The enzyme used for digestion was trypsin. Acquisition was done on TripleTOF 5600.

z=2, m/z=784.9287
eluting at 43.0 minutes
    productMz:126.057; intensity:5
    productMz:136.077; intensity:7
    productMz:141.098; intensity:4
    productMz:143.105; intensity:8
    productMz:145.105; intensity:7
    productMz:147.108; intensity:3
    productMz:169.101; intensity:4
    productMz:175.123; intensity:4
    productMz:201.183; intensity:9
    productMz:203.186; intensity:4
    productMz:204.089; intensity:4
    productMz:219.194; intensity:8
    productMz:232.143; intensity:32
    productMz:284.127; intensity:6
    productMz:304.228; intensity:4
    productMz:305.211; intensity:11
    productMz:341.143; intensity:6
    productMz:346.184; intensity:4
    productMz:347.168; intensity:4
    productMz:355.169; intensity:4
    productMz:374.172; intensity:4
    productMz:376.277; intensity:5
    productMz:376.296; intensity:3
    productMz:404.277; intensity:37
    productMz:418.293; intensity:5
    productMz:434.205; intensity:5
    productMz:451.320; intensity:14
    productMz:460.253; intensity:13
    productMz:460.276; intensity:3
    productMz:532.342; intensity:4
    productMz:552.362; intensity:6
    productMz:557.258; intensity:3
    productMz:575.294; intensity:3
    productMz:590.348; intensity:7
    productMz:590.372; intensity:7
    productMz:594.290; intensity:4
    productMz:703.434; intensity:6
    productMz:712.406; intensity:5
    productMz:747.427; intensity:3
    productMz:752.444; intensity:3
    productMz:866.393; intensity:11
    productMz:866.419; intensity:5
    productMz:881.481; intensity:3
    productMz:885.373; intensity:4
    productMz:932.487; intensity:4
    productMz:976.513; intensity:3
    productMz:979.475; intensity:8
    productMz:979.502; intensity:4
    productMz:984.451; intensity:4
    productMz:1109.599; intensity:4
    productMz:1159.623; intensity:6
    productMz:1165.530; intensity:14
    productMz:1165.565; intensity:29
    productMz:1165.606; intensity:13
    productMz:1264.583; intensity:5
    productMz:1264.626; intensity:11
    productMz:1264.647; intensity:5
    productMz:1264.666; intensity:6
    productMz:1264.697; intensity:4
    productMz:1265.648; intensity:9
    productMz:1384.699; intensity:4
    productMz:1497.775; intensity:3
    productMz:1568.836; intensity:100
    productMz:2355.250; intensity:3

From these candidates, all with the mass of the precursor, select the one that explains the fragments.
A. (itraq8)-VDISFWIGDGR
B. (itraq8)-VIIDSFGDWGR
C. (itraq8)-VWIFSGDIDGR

C, (itraq8)-VWIFSGDIDGR.

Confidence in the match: 99%
Fragment ions: 1568.836 [p], 404.277 [b1], 232.143 [y2], 1165.565 [y10], 460.253 [y4], 305.211 [tag ion], 866.393 [y8], 979.475 [y9], 590.372 [b2], 703.434 [b3], 1109.599 [b7], 347.168 [y3], 557.258 [y5-H2O]